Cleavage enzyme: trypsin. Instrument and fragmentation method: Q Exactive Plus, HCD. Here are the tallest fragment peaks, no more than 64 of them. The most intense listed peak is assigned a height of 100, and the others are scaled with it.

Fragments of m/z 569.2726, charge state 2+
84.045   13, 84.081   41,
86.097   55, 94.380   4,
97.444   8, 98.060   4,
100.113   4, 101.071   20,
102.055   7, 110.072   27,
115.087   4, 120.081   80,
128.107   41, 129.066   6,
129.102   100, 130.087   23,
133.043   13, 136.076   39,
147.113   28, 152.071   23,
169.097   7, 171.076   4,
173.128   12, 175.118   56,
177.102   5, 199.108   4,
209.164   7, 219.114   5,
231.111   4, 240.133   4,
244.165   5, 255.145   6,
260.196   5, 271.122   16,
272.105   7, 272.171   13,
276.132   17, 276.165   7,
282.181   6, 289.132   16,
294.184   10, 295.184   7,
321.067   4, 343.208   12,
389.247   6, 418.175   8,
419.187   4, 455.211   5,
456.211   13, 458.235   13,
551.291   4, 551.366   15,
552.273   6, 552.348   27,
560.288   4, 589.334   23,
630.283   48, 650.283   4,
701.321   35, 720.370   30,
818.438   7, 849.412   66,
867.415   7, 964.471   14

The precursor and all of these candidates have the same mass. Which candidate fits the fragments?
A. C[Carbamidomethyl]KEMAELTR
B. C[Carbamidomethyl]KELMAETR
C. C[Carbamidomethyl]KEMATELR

Answer: A
Per candidate, the matched b and y ions number 8 for A, 6 for B and 6 for C.

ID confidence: secure
Ions assigned:
imm(E-H2O) 84.045
imm(K-NH3) 84.081
imm(L/I) 86.097
imm(E) 102.055
a_1 133.043
y_1 175.118
b_2-H2O 271.122
b_2-NH3 272.105
y_2 276.165
b_2 289.132
y_3 389.247
b_3 418.175
y_5 589.334
y_6 720.370
y_7 849.412